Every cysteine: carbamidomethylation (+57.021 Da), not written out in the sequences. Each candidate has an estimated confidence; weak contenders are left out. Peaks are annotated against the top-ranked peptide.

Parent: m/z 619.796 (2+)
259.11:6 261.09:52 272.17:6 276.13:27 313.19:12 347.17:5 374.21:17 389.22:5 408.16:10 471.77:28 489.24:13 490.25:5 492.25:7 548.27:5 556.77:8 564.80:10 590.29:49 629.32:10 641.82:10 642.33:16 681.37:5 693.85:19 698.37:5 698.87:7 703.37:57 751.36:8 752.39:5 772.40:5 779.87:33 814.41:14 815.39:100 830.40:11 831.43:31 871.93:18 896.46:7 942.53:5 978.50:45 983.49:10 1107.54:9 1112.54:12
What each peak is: 374.21 -> y3+; 489.24 -> y4+; 590.29 -> y5+; 703.37 -> y6+; 831.43 -> y7+; 978.50 -> y8+; 1107.54 -> y9+; 261.09 -> b2+; 408.16 -> b3+; 814.41 -> y7-NH3+; 276.13 -> internal FQ; 389.22 -> internal FQL
ID: MEFQLTDAQR, 0.99
Formula: C52H83N15O18S; Share of listed intensity explained: 46%; Bond coverage: 7 of 9; Neutral mass: 1237.577 Da; Residues the ladder does not order: A8-R10
Probable co-eluting peptide: IAQFLGIESGSAHAASAPK, charge 3, m/z 619.00; its peaks: 313.19 -> b3+; 681.37 -> y7+; 896.46 -> y10+; 983.49 -> y11+; 1112.54 -> y12+

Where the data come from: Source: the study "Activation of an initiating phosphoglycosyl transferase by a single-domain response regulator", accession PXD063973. Sample: Myxococcus xanthus DK 1622. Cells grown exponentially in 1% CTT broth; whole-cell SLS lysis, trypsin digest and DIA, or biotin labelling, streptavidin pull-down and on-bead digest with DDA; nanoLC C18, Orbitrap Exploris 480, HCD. The digestion used trypsin. Spectra were acquired by HCD fragmentation; the instrument was Orbitrap Exploris 480.